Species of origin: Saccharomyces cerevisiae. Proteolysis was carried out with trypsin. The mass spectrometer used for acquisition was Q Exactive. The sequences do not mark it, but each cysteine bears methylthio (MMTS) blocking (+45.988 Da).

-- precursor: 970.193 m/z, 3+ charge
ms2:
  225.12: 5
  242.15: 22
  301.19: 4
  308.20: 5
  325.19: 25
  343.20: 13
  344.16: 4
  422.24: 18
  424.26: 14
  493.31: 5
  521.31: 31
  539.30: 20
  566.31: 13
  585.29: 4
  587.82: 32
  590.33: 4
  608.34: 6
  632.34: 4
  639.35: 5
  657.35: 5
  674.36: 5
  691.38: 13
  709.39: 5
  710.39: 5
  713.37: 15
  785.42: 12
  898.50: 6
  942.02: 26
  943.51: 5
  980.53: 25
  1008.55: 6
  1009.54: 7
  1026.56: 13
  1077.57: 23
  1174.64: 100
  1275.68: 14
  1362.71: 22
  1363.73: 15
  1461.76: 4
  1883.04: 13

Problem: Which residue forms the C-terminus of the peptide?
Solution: That is lysine (K).

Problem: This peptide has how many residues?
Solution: Residue count: 27.

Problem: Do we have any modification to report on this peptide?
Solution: No.

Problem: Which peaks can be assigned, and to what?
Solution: 566.31 is y(5), 713.37 is y(6), 980.53 is y(9), 1077.57 is y(10), 539.30 is y(10)(2+), 1174.64 is y(11), 587.82 is y(11)(2+), 1275.68 is y(12), 1362.71 is y(13), 1461.76 is y(14), 1883.04 is y(18), 942.02 is y(18)(2+), 242.15 is b(2), 343.20 is b(3), 657.35 is b(6), 785.42 is b(7), 898.50 is b(8), 1026.56 is b(9), 225.12 is b(2)-NH3, 325.19 is b(3)-H2O, 424.26 is b(4)-H2O, 639.35 is b(6)-H2O, 1008.55 is b(9)-H2O, 1009.54 is b(9)-NH3, 308.20 is internal PPL, 344.16 is internal SQQ, 422.24 is internal PPLN, 521.31 is internal PPLNV, 608.34 is internal PPLNVS

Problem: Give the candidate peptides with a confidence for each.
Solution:
- LQTVSQQIQPPLNVSTPPPGIFGPQHK (prob. 0.99)

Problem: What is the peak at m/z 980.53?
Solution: Peak at m/z 980.53, assigned y(9): the last 9 residues (PGIFGPQHK), charge 1+.

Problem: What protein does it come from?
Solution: General negative regulator of transcription subunit 4 (MOT2, P34909), residues 528 to 554.